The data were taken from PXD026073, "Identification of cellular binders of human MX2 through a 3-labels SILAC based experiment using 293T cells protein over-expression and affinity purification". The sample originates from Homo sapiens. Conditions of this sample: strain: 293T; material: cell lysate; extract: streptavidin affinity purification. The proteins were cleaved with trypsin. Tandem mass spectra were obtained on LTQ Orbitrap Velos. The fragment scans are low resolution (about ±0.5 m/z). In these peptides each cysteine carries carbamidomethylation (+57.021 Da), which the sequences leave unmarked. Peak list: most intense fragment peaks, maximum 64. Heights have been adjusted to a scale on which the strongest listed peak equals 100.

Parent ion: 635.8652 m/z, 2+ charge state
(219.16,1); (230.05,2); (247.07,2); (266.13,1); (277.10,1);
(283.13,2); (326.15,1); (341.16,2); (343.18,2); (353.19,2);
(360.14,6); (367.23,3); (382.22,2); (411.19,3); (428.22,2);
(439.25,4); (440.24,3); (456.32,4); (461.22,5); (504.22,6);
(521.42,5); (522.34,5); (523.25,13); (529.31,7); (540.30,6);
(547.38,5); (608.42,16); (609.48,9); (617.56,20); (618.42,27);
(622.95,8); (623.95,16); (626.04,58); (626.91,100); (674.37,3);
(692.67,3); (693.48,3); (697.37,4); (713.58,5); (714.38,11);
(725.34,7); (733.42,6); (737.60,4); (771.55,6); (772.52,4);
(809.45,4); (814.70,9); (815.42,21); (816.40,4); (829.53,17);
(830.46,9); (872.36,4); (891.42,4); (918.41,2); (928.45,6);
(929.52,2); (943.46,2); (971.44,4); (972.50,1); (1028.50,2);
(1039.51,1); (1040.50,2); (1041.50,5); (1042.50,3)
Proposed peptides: {"QTLLTNAFVQK(+8.01)": "secure, 99%"}
Modified residues: a heavy SILAC label on K11
Chemical formula: C51[13C]6H95N13[15N]2O17
Error: -1.1 ppm
Intensity explained: 41%
Cleavages seen: 7 of 10
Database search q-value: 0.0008
Protein's organism: Homo sapiens
Neutral mass: 1269.716 Da
Peak annotations:
(219.16,1) = unknown; (230.05,2) = b2; (247.07,2) = unknown; (266.13,1) = unknown; (277.10,1) = unknown;
(283.13,2) = y2; (326.15,1) = b3-NH3; (341.16,2) = unknown; (343.18,2) = b3; (353.19,2) = unknown;
(360.14,6) = unknown; (367.23,3) = unknown; (382.22,2) = y3; (411.19,3) = unknown; (428.22,2) = a4;
(439.25,4) = b4-NH3; (440.24,3) = unknown; (456.32,4) = b4; (461.22,5) = unknown; (504.22,6) = unknown;
(521.42,5) = y9 2+; (522.34,5) = unknown; (523.25,13) = unknown; (529.31,7) = y4; (540.30,6) = b5-NH3;
(547.38,5) = unknown; (608.42,16) = unknown; (609.48,9) = unknown; (617.56,20) = unknown; (618.42,27) = unknown;
(622.95,8) = unknown; (623.95,16) = unknown; (626.04,58) = unknown; (626.91,100) = precursor-H2O 2+; (674.37,3) = unknown;
(692.67,3) = unknown; (693.48,3) = unknown; (697.37,4) = y6-NH3; (713.58,5) = unknown; (714.38,11) = y6;
(725.34,7) = b7-NH3; (733.42,6) = unknown; (737.60,4) = unknown; (771.55,6) = unknown; (772.52,4) = unknown;
(809.45,4) = unknown; (814.70,9) = unknown; (815.42,21) = y7; (816.40,4) = y7 iso1; (829.53,17) = unknown;
(830.46,9) = unknown; (872.36,4) = b8-NH3; (891.42,4) = unknown; (918.41,2) = unknown; (928.45,6) = y8;
(929.52,2) = y8 iso1; (943.46,2) = unknown; (971.44,4) = b9-NH3; (972.50,1) = b9-NH3 iso1; (1028.50,2) = unknown;
(1039.51,1) = unknown; (1040.50,2) = unknown; (1041.50,5) = y9; (1042.50,3) = y9 iso1